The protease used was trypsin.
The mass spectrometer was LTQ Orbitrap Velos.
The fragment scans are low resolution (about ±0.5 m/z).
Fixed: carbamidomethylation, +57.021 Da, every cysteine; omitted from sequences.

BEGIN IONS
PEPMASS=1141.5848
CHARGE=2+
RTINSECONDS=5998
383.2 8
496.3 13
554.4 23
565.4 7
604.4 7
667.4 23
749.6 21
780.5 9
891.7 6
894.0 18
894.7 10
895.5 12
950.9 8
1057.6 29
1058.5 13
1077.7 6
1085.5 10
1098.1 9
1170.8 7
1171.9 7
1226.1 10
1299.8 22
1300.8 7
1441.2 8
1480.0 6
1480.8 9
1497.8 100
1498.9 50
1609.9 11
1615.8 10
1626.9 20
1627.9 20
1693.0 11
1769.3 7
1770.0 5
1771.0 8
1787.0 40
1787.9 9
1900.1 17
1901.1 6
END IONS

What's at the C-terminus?
The residue is arginine (R).

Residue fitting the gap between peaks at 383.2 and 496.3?
The difference is 113.1, which corresponds to leucine or isoleucine (L/I), residue mass 113.1.

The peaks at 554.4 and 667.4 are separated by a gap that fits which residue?
Measured gap 113.0 versus residue mass 113.1: a match to leucine or isoleucine (L/I).

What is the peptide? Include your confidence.
[+42.0106]-AGVLLCEPTELYNILNQHR (99%)

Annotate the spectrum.
554.4 [y4+], 667.4 [y5+], 780.5 [y6+], 894.7 [y7+], 1057.6 [y8+], 1170.8 [y9+], 1299.8 [y10+], 1497.8 [y12+], 749.6 [y12++], 1626.9 [y13+], 1787.0 [y14+], 894.0 [y14++], 1900.1 [y15+], 950.9 [y15++], 1085.5 [y18++], 383.2 [b4+], 496.3 [b5+], 1615.8 [b14+], 1480.0 [y12-H2O+], 1480.8 [y12-NH3+], 1609.9 [y13-NH3+], 1770.0 [y14-NH3+], 1058.5 [y8+ 13C], 1171.9 [y9+ 13C], 1300.8 [y10+ 13C], 1498.9 [y12+ 13C], 1627.9 [y13+ 13C], 1787.9 [y14+ 13C], 1901.1 [y15+ 13C]

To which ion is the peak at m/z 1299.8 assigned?
What appears at m/z 1299.8 is y10+, namely the last 10 residues (ELYNILNQHR), charge 1+.